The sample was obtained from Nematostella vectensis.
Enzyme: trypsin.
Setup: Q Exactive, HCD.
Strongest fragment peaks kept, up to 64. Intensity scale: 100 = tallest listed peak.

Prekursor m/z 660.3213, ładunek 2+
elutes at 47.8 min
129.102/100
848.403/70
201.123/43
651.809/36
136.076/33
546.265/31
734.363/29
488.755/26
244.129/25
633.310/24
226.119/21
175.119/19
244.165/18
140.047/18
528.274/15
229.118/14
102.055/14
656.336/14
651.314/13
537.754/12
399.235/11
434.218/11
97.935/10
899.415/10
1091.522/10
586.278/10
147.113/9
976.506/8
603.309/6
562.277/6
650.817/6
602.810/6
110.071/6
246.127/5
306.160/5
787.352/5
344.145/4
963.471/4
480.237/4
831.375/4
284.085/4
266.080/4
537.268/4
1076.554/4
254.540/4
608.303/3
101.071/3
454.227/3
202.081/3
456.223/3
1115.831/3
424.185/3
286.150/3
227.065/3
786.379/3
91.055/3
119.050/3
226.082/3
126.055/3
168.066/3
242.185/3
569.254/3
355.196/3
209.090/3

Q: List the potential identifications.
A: DLDKNTAQQMR
Assignment confidence: 99%

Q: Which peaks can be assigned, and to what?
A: 848.403 (y7) | 201.123 (a2) | 651.809 (prec-NH3++) | 546.265 (y9++) | 734.363 (y6) | 488.755 (y8++) | 244.129 (internal DK) | 633.310 (y5) | 175.119 (y1) | 229.118 (b2) | 651.314 (prec-H2O++) | 537.754 (y9-NH3++) | 434.218 (y3) | 1091.522 (y9) | 586.278 (b5) | 976.506 (y8) | 603.309 (y10++ isotope) | 562.277 (y4) | 602.810 (y10++) | 306.160 (y2) | 344.145 (b3) | 480.237 (y8-NH3++) | 831.375 (y7-NH3) | 537.268 (y9-H2O++) | 101.071 (Imm-Q) | 454.227 (b4-H2O) | 569.254 (b5-NH3)

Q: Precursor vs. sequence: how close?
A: Taking 660.3223 as the calculated m/z, the error equals -1.4 ppm.